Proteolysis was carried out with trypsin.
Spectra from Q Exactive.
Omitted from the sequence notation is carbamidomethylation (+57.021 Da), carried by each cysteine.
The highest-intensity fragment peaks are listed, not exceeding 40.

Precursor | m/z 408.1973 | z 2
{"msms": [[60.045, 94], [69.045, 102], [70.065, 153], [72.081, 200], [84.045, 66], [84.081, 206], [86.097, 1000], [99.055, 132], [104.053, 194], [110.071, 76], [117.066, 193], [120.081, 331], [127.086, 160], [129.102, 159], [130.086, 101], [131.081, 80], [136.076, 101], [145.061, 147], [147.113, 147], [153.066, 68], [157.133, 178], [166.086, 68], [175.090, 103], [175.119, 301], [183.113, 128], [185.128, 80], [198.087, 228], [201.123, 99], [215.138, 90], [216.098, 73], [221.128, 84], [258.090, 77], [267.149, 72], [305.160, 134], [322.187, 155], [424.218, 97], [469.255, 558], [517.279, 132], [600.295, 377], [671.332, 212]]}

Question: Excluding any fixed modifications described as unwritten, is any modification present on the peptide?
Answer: No, there is none to report.

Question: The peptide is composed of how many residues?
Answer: 7 amino acid residues.

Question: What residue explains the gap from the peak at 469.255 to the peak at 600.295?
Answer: The peaks are 131.040 apart, matching methionine (M) with residue mass 131.040.

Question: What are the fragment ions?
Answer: Imm-S = 60.045 | Imm-M = 104.053 | a2+ = 117.066 | Imm-F = 120.081 | b2+ = 145.061 | y1+ = 175.119 | b3-H2O+ = 198.087 | b3+ = 216.098 | y2-NH3+ = 305.160 | y2+ = 322.187 | y3+ = 469.255 | y4+ = 600.295 | y5+ = 671.332

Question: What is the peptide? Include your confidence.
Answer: GSAMFFR - near certain

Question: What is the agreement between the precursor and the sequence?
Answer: Against the calculated m/z of 408.1971, the error is +0.6 ppm.